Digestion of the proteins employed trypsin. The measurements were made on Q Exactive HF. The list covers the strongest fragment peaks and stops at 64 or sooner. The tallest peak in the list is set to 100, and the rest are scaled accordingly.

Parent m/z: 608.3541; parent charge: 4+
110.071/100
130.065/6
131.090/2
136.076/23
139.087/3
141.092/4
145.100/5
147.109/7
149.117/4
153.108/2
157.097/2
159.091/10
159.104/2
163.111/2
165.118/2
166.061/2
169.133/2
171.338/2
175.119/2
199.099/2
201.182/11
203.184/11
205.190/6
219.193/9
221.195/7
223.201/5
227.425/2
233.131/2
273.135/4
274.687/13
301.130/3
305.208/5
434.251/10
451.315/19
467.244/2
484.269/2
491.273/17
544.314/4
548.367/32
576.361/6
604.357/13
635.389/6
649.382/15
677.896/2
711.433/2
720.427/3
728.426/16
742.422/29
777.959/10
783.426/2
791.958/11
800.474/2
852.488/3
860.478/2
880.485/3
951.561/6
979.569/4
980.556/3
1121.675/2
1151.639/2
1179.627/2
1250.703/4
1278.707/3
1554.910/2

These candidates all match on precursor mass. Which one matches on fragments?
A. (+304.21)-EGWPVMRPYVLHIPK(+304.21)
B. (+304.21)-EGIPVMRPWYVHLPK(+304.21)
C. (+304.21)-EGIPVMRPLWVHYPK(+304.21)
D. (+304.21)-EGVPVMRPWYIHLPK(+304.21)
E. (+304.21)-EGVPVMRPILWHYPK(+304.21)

Option C, (+304.21)-EGIPVMRPLWVHYPK(+304.21).

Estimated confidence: 99%
Assigned peaks:
  451.315 y1
  548.367 y2
  274.687 y2 2+
  711.433 y3
  434.251 b1
  491.273 b2
  604.357 b3
  800.474 b5
  544.314 b7 2+
  649.382 b9 2+
  742.422 b10 2+
  791.958 b11 2+
  860.478 b12 2+
  783.426 b11-NH3 2+
  576.361 a3
  273.135 int HY-CO
  301.130 int HY
  484.269 int PVMR
  110.071 H immonium
  136.076 Y immonium
  159.091 W immonium